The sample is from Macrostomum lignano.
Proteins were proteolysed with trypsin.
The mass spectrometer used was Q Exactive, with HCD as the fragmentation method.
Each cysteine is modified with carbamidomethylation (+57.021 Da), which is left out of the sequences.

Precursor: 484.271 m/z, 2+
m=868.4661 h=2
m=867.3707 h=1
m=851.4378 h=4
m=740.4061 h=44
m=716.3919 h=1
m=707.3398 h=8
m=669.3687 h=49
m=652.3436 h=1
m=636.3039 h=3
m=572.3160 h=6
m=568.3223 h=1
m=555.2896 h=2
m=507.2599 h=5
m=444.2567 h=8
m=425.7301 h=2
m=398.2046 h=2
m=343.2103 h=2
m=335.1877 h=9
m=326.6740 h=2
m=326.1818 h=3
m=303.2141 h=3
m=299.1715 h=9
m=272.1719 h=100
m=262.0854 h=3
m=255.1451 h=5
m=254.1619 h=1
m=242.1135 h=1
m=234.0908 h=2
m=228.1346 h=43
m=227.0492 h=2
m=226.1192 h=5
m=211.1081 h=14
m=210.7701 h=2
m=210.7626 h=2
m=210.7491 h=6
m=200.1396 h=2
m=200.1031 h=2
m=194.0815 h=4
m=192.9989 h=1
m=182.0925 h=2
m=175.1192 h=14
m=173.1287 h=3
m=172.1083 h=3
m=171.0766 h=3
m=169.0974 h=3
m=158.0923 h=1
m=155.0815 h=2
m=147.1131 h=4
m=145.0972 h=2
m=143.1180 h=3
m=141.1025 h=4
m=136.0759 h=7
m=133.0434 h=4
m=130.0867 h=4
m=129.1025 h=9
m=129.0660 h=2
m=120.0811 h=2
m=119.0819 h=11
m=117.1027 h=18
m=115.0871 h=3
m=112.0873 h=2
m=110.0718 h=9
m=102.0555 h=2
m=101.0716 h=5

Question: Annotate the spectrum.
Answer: y1 +R 175.1192, y2 +P 272.1719, y3 +A 343.2103, y4 +T 444.2567, y5 +Q 572.3160, y6 +P 669.3687, y6²⁺ 335.1877, y7 +A 740.4061, y8 +Q 868.4661, b2 +VQ 228.1346, b3 +A 299.1715, y1-NH3 158.0923, y2-H2O 254.1619, y2-NH3 255.1451, y3-NH3 326.1818, y5-NH3 555.2896, y6-NH3 652.3436, y6-NH3²⁺ 326.6740, y8-NH3 851.4378, y8-H2O²⁺ 425.7301, b2-NH3 211.1081, b5-NH3 507.2599, a2 200.1396, internal-AP-CO 141.1025, internal-AP 169.0974, internal-QA-CO 172.1083, internal-QA 200.1031, internal-PQ 226.1192, internal-APQT 398.2046, immonium Q 101.0716, immonium R-NH3 112.0873

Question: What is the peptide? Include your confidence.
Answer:
1) VQAPQTAPR (almost certain, 99%)